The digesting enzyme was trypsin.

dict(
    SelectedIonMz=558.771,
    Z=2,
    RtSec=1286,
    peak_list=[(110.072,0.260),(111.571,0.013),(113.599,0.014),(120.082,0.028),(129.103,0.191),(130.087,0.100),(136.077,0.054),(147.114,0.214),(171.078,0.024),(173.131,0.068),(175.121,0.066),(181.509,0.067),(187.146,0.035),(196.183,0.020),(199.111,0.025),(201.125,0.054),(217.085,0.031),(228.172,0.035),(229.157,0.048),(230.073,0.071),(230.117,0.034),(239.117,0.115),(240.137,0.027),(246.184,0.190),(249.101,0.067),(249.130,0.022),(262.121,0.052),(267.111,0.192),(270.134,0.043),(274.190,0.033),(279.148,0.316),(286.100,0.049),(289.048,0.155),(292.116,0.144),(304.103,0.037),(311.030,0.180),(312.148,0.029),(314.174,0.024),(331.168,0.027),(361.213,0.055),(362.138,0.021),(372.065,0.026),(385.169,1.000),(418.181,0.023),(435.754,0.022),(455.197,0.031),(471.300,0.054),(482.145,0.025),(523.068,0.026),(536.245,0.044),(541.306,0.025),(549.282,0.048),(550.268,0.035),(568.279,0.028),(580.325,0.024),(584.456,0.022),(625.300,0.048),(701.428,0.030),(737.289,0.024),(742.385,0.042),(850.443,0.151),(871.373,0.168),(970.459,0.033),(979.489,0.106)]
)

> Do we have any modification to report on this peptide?
None to report.

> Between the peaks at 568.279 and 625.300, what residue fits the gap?
Peak-to-peak difference 57.021; matches glycine (G), residue mass 57.021.

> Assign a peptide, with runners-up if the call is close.
HESTLGMDVK, 0.99

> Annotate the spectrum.
147.114 y1 | 246.184 y2 | 361.213 y3 | 549.282 y5 | 850.443 y8 | 979.489 y9 | 267.111 b2 | 455.197 b4 | 568.279 b5 | 625.300 b6 | 871.373 b8 | 129.103 y1-H2O | 130.087 y1-NH3 | 228.172 y2-H2O | 229.157 y2-NH3 | 249.101 b2-H2O | 239.117 a2 | 550.268 precursor-NH3^2 | 110.072 H immonium

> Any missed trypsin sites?
Missed cleavages: none.

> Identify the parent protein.
Large ribosomal subunit protein eL29 (RpL29, Q24154), residues 29 to 38; it is shared, with other genes numbering 1.

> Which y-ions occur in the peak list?
y1, y2, y3, y5, y8 and y9.